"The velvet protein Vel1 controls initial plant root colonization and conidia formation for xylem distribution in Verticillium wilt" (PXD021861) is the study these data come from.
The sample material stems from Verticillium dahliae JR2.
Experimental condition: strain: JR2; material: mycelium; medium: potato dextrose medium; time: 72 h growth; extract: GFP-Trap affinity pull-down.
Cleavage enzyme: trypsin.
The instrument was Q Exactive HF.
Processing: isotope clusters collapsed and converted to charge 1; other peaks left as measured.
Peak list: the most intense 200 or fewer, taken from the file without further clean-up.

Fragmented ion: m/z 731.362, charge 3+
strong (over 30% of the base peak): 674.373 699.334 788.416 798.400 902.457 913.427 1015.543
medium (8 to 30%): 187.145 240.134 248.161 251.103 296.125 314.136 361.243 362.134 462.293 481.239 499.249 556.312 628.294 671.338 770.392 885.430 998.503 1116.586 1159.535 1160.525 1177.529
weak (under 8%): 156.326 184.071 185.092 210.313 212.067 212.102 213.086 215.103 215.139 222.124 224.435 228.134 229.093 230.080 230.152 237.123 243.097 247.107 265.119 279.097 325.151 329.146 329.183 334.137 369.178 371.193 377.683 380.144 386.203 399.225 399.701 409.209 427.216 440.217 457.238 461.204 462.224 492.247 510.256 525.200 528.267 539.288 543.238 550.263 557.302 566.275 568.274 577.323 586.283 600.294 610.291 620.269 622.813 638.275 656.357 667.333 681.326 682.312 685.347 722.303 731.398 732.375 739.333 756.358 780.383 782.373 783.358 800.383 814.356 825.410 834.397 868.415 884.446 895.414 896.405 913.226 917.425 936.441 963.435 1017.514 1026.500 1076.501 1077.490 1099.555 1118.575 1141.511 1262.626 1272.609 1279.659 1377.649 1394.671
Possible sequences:
- (+42.01)-AEKQEAVDYTLNNPDTLTK (confidence 0.99)
PTMs: acetylation on the N-terminus
Theoretical neutral mass: 2191.0645 Da
Matched intensity: 84%
Stretches of unproven order: A1-E2, T18-K19
Peaks accounted for: [(185.09, "internal PD-CO"), (187.15, "internal TL-CO"), (212.10, "internal NP"), (213.09, "internal PD"), (215.10, "a2+"), (215.14, "internal TL"), (228.13, "internal LN"), (229.09, "internal NN"), (230.15, "y2-H2O+"), (237.12, "internal YT-CO"), (243.10, "b2+"), (247.11, "internal YT-H2O"), (248.16, "y2+"), (251.10, "internal DY-CO"), (265.12, "internal YT"), (279.10, "internal DY"), (296.13, "internal PDT-H2O"), (314.14, "internal PDT"), (329.15, "internal QEA"), (329.18, "internal TLN"), (361.24, "y3+"), (362.13, "internal DYT-H2O"), (371.19, "b3+"), (380.14, "internal DYT"), (386.20, "y7-NH3++"), (399.70, "b7++"), (427.22, "internal PDTL"), (457.24, "internal KQEA"), (462.29, "y4+"), (481.24, "b4-H2O+"), (492.25, "internal YTLN"), (499.25, "b4+"), (528.27, "internal PDTLT"), (577.32, "y5+"), (610.29, "b5-H2O+"), (628.29, "b5+"), (656.36, "y6-H2O+"), (671.34, "a6+"), (674.37, "y6+"), (681.33, "b6-H2O+"), (682.31, "b6-NH3+"), (699.33, "b6+"), (780.38, "b7-H2O+"), (788.42, "y7+"), (798.40, "b7+"), (884.45, "y8-H2O+"), (885.43, "y8-NH3+"), (895.41, "b8-H2O+"), (896.41, "b8-NH3+"), (902.46, "y8+"), (913.43, "b8+"), (998.50, "y9-NH3+"), (1015.54, "y9+"), (1076.50, "b9+"), (1099.56, "y10-NH3+"), (1116.59, "y10+"), (1159.54, "b10-H2O+"), (1177.53, "b10+"), (1262.63, "y11-NH3+"), (1272.61, "b11-H2O+"), (1279.66, "y11+"), (1377.65, "y12-NH3+"), (1394.67, "y12+")]